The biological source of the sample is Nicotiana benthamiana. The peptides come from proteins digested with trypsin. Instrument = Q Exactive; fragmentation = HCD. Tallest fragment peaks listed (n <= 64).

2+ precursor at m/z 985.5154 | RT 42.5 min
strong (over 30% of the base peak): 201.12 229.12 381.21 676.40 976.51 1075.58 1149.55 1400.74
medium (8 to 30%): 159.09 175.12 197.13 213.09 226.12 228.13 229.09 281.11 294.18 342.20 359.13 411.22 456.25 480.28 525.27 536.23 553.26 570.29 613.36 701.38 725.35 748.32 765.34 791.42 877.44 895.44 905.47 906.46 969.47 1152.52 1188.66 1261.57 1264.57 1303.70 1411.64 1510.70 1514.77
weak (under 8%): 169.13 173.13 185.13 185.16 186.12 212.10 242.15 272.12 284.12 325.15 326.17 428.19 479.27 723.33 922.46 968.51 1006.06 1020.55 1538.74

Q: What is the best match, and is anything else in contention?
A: DLLNNPDLVANDPVVSFK
Probability: 99%
Alternatives: none

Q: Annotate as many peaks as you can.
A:
internal PV-CO	169.13
internal PV	197.13
a(2)	201.12
internal NP	212.10
internal PD	213.09
internal LN	228.13
internal NN	229.09
b(2)	229.12
y(2)	294.18
internal PDL	326.17
b(3)	342.20
y(3)	381.21
internal DPVV	411.22
b(4)	456.25
y(4)	480.28
b(5)-NH3	553.26
b(5)	570.29
y(6)	676.40
b(7)-NH3	765.34
y(7)	791.42
b(8)-H2O	877.44
b(8)	895.44
y(8)	905.47
y(9)	976.51
y(10)	1075.58
y(11)	1188.66
y(12)	1303.70
y(13)	1400.74
y(14)	1514.77

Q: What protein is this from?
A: Basic endochitinase-like (LOC104211016, A0A1U7V918, Nicotiana sylvestris), residues 156 to 173; number of other genes with the same peptide: 3.

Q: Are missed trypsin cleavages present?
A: The peptide contains none.

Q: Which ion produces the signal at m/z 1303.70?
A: The ion y(12) accounts for m/z 1303.70: the last 12 residues (DLVANDPVVSFK), charge 1+.

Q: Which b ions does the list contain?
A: b2, b3, b4, b5 and b8.